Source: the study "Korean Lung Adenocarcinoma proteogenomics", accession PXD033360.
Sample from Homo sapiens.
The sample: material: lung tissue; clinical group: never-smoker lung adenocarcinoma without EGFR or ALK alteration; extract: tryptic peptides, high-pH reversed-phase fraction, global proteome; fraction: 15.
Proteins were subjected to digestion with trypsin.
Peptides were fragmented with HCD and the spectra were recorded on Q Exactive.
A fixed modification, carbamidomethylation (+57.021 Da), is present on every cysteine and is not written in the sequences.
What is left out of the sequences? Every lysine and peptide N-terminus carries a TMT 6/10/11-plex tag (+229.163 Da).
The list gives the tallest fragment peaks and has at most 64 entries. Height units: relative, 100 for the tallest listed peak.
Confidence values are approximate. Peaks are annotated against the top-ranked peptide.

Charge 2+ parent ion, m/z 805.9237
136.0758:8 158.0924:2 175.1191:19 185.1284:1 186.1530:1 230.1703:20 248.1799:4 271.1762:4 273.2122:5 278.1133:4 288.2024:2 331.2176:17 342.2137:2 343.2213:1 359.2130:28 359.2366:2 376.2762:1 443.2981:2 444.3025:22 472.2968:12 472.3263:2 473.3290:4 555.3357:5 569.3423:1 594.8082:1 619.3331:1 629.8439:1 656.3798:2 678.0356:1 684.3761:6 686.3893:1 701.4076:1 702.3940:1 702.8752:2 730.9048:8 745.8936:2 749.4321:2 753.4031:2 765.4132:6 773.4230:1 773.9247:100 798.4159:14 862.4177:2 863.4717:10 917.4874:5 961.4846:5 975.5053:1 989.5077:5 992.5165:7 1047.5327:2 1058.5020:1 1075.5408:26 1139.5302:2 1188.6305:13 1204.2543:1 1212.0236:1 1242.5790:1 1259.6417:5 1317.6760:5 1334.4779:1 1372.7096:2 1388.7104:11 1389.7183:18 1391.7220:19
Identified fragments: 136.0758 -> imm Y, 158.0924 -> y1-NH3, 175.1191 -> y1, 230.1703 -> whole tag, 271.1762 -> y2-NH3, 288.2024 -> y2, 331.2176 -> a1, 342.2137 -> y3-NH3, 359.2130 -> b1, 359.2366 -> y3, 444.3025 -> a2, 472.2968 -> b2, 472.3263 -> y4, 555.3357 -> b3-CH4SO, 569.3423 -> y5-NH3, 619.3331 -> b3, 684.3761 -> b4-CH4SO, 749.4321 -> y6, 773.9247 -> precursor-CH4SO++, 798.4159 -> b5-CH4SO, 862.4177 -> b5, 863.4717 -> y7, 961.4846 -> b6-CH4SO, 992.5165 -> y8, 1139.5302 -> b7, 1188.6305 -> y10-CH4SO, 1259.6417 -> b9-CH4SO
Proposed peptide: EIM(ox)ENYNIALR [0.99]
Modified residues: oxidation on M3; Monoisotopic mass: 1609.8337 Da; Bond coverage: 9 of 10; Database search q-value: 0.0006; Neutral mass: 1609.833 Da